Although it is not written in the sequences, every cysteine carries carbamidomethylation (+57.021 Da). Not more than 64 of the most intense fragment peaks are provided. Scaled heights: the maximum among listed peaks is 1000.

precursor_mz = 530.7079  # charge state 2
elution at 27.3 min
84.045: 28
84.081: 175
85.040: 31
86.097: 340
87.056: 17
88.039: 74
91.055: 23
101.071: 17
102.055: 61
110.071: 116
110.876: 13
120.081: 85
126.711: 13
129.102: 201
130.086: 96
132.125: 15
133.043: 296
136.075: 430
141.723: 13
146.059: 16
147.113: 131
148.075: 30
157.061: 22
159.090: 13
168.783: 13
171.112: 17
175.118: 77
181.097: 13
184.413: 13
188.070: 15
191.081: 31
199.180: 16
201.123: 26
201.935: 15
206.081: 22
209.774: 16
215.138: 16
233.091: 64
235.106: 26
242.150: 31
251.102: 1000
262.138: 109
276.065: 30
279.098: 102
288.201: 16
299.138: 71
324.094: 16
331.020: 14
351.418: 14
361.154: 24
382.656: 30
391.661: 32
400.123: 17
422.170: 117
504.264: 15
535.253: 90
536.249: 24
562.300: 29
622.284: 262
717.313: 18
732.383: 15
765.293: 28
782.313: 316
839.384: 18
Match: DYCSLCDK
Estimated probability: 0.99
Modified residues: only the fixed ones; Formula: C42H65N11O17S2; Calculated monoisotopic mass: 1059.4001 Da; Explained intensity: 77%; From protein: G protein-coupled receptor kinase 5 (GRK5, P34947); Residues: 52-59
Peaks accounted for:
* 84.081 = imm(K-NH3)
* 86.097 = imm(L/I)
* 88.039 = a1
* 129.102 = y1-H2O
* 130.086 = y1-NH3
* 133.043 = imm(C(cam))
* 136.075 = imm(Y)
* 147.113 = y1
* 201.123 = int. SL
* 251.102 = a2
* 262.138 = y2
* 276.065 = int. CD
* 279.098 = b2
* 361.154 = int. CSL
* 382.656 = y6-H2O++
* 391.661 = y6++
* 422.170 = y3
* 535.253 = y4
* 622.284 = y5
* 765.293 = y6-NH3
* 782.313 = y6

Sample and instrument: Biological source: Homo sapiens. Sample details: material: peripheral blood mononuclear cell nuclear extract; treatment: none (nuclear proteome); extract: nuclear extract, FASP digest; method: label-free, SAX fractionation; fraction: SAX pH 5. Digestion protease: trypsin. The experiment used HCD for fragmentation.